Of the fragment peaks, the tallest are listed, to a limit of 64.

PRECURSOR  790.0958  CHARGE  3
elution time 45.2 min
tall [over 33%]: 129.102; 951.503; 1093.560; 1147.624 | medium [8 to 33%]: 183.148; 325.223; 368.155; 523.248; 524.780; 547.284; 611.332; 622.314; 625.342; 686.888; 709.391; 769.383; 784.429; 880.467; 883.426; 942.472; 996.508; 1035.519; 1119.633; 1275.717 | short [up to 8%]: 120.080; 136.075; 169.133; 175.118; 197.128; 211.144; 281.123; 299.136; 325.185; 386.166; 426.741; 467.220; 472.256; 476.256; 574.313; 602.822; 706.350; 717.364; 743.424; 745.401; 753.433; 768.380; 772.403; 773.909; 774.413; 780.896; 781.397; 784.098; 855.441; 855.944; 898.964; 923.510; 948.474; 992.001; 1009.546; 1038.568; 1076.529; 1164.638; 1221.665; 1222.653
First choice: FQTRSFLAPVKPINFVSSSSR
Match confidence: 0.99
Explained intensity: 69%
Cleavages seen: 11 of 20
Order not shown by the fragments: F1-L7
Peak labels: 120.080 F immonium; 169.133 internal PV-CO; 175.118 y1; 183.148 internal PI-CO; 197.128 internal PV; 211.144 internal PI; 325.185 internal PIN; 325.223 internal PVK; 472.256 internal PINF; 476.256 b8++; 523.248 y5; 524.780 b9++; 547.284 y10++; 574.313 b10++; 602.822 y11-NH3++; 611.332 y11++; 622.314 y6; 686.888 b12++; 709.391 y13++; 743.424 b13++; 769.383 y7; 784.098 prec-H2O+++; 784.429 prec-H2O+++ iso1; 880.467 b7; 883.426 y8; 923.510 a8; 951.503 b8; 996.508 y9; 1038.568 y19-NH3++; 1076.529 y10-NH3; 1093.560 y10; 1119.633 a10; 1147.624 b10; 1221.665 y11; 1275.717 b11

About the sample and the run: Dissociation method: HCD. The peptides are synthetic standards.